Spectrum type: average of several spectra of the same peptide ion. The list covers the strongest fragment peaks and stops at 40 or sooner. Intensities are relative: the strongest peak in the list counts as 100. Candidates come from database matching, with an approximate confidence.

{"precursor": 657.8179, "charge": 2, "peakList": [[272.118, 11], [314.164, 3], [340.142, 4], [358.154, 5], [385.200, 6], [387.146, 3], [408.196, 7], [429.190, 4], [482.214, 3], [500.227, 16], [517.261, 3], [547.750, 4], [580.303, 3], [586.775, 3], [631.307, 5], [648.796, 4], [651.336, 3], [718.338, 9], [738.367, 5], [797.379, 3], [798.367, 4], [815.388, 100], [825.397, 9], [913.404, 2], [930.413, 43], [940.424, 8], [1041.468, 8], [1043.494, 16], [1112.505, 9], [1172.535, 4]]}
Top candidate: AAELDPSNENVR - 0.99
Modified residues: none
Elemental formula: C53H87N17O22
Explained intensity: 81%
Marked peaks: {"272.12": "b(3)", "314.16": "int. AEL", "340.14": "int. ELD-H2O", "358.15": "int. ELD", "385.20": "b(4)", "408.20": "y(7)^2", "429.19": "int. AELD", "482.21": "b(5)-H2O", "500.23": "b(5)", "517.26": "y(4)", "586.78": "y(10)^2", "631.31": "y(5)", "648.80": "p-H2O^2", "718.34": "y(6)", "797.38": "y(7)-H2O", "815.39": "y(7)", "930.41": "y(8)", "1043.49": "y(9)", "1172.54": "y(10)"}

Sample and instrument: Sample organism: Zea mays. Fragmentation mode: CID.